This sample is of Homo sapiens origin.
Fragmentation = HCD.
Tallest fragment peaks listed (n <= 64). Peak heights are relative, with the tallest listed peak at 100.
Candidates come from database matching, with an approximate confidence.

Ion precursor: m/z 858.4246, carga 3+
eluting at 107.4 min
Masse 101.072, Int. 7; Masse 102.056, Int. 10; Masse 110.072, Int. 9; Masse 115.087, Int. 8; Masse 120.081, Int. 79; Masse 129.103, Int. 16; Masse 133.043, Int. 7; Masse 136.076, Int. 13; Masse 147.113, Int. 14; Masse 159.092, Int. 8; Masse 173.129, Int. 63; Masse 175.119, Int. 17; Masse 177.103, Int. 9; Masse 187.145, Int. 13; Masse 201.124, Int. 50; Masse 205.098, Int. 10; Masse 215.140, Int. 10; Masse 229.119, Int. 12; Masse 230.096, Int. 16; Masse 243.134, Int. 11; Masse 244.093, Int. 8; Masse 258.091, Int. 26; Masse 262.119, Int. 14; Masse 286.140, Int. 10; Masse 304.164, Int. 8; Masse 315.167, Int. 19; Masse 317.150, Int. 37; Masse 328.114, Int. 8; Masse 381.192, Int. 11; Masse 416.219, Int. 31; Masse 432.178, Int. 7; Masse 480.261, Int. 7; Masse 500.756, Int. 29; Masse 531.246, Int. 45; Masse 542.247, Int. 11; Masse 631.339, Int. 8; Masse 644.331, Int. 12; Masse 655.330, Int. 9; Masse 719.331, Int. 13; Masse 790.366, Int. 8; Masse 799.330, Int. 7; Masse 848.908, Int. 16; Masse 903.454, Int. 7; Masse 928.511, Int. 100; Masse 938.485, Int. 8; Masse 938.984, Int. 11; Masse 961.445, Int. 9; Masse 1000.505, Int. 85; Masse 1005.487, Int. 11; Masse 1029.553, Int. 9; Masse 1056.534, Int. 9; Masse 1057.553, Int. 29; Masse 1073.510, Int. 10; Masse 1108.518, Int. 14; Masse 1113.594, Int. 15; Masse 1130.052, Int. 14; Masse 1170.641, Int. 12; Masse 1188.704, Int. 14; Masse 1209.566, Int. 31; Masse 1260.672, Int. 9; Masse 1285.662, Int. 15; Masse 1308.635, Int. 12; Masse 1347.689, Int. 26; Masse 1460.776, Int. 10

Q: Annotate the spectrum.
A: 102.056 Imm-E, 110.072 Imm-H, 120.081 Imm-F, 133.043 Imm-C(cam), 173.129 a2, 175.119 y1, 187.145 TL-28 internal, 201.124 b2, 215.140 TL internal, 230.096 PC(+57.02)-28 internal, 258.091 PC(+57.02) internal, 304.164 y2, 315.167 b3, 328.114 PDD internal, 500.756 y8^2, 542.247 PDDTL internal, 655.330 PDDTLI internal, 719.331 y5, 790.366 y6, 903.454 y7, 1000.505 y8, 1113.594 y9, 1130.052 y19^2, 1347.689 y11, 1460.776 y12

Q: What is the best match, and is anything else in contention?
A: TVNPC(+57.02)PDDTLISFLPLAHMFER (confident)

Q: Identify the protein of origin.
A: Long-chain-fatty-acid--CoA ligase 1 (ACSL1, P33121), residues 307 to 328.

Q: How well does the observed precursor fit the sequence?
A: The calculated m/z is 858.4224, so the error is +2.5 ppm.